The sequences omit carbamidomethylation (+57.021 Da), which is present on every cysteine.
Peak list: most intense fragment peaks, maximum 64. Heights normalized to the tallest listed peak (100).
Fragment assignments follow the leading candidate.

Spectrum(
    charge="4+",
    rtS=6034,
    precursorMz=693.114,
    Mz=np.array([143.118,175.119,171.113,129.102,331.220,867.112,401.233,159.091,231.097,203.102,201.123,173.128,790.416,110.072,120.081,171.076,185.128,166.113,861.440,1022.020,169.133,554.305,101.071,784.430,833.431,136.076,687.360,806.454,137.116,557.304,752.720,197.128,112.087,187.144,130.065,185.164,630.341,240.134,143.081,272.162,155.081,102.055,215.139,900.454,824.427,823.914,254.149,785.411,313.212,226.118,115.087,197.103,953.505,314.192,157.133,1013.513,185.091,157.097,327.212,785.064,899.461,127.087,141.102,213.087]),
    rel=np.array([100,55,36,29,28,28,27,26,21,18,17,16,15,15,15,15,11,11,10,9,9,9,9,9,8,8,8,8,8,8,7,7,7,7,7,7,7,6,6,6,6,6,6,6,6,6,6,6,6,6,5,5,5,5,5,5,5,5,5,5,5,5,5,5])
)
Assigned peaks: 175.119 (y1), 331.220 (y2), 166.113 (y2(2+)), 401.233 (y6(2+)), 630.341 (y10(2+)), 687.360 (y11(2+)), 823.914 (y13(2+)), 1022.020 (y17(2+)), 752.720 (y19(3+)), 790.416 (y20(3+)), 833.431 (y21(3+)), 867.112 (y22(3+)), 171.113 (b2), 272.162 (b3), 313.212 (y2-18), 314.192 (y2-17), 784.430 (y6-17), 899.461 (y7-17), 254.149 (b3-18), 806.454 (b8-18), 143.118 (a2), 169.133 (int(PV-28)), 173.128 (int(VT-28)), 197.128 (int(PV)), 201.123 (int(VT)), 203.102 (int(TE-28)), 213.087 (int(TE-18)), 231.097 (int(TE)), 327.212 (int(LGR)), 101.071 (Q immonium), 102.055 (E immonium), 112.087 (R-17 immonium), 159.091 (W immonium)
Candidates:
#1 AVTELGRPVAESWNSQKDILEDRR: probable
Modified residues: none
Calculated monoisotopic mass: 2768.4206 Da
Share of listed intensity explained: 68%
Measured neutral mass: 2768.427 Da

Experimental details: The analysed material came from Homo sapiens. Conditions of this sample: material: breast tumour tissue (FFPE) spiked with super-SILAC mix. Fragmentation type: HCD.